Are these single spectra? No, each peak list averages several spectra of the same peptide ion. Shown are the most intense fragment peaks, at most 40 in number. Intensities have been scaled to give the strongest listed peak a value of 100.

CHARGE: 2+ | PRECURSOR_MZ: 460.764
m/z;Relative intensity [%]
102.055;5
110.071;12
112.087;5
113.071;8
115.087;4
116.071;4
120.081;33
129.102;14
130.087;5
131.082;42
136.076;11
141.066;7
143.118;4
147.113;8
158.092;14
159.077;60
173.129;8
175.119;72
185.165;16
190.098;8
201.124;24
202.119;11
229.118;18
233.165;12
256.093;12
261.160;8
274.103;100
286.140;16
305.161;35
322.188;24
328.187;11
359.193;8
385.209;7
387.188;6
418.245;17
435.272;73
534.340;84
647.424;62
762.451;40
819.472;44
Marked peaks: R-NH3 immonium 112.087; F immonium 120.081; a2 131.082; b2-H2O 141.066; y1-NH3 158.092; b2 159.077; y1 175.119; internal DL-CO 201.124; internal DL 229.118; internal LF-CO 233.165; b3-H2O 256.093; internal LF 261.160; b3 274.103; internal GDL 286.140; y2-NH3 305.161; y2 322.188; internal DLV 328.187; a4 359.193; internal GDLV 385.209; b4 387.188; y3-NH3 418.245; y3 435.272; y4 534.340; y5 647.424; y6 762.451; y7 819.472
Rank 1: TGDLVLFR (confident)
Mods: none; Elemental formula: C42H69N11O12; Theoretical neutral mass: 919.5127 Da; Explained intensity: 88%; Source protein: Murein DD-endopeptidase MepS/Murein LD-carboxypeptidase (mepS, P0AFV4); Position in protein: 131-138

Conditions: Sampled organism(s): Escherichia coli. Dissociation method: HCD.